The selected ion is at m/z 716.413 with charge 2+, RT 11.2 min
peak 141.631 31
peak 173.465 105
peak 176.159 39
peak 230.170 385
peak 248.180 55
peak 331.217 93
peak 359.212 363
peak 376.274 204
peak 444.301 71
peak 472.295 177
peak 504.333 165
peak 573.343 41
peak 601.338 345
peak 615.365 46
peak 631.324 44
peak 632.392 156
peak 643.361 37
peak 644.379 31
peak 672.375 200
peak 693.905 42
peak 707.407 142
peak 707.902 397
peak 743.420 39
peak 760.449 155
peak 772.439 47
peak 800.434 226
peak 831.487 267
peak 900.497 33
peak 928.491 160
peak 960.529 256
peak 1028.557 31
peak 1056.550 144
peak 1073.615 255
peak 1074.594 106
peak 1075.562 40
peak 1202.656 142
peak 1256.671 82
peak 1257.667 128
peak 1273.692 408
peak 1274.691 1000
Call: (tmt)-EIEAQQQK(tmt) - 99%
Modified residues: a TMT 6/10/11-plex tag on the N-terminus and a TMT 6/10/11-plex tag on K8
Calculated mass: 1430.8135 Da
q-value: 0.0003
Source protein: Putative heat shock protein (CTHT_0055270, G0SBY8)
Measured neutral mass: 1430.811 Da
Residues whose order the peaks leave open: none
Fragment annotation: tag ion 230.170, a1 331.217, b1 359.212, y1 376.274, a2 444.301, b2 472.295, y2 504.333, a3 573.343, b3 601.338, y3-NH3 615.365, y3 632.392, a4 644.379, b4 672.375, prec-H2O++ 707.407, prec-NH3++ 707.902, y4-NH3 743.420, y4 760.449, a5 772.439, b5 800.434, y5 831.487, a6 900.497, b6 928.491, y6 960.529, a7 1028.557, b7 1056.550, y7 1073.615

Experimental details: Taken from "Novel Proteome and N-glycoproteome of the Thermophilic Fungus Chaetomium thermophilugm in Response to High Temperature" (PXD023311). organism=Thermochaetoides thermophila. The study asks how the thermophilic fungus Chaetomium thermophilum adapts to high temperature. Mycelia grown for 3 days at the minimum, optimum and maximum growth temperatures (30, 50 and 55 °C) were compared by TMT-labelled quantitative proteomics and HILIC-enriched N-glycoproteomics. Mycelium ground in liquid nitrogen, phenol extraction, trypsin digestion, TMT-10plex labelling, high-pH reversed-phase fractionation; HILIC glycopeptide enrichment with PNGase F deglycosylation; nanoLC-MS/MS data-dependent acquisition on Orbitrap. The sample: strain: CGMCC 3.17990; material: mycelium; medium: CCM medium; time: 3 days growth; temperature: 30, 50 and 55 °C mixed in one TMT set; fraction: 6. The sample was digested using trypsin. Setup: Q Exactive Plus, HCD.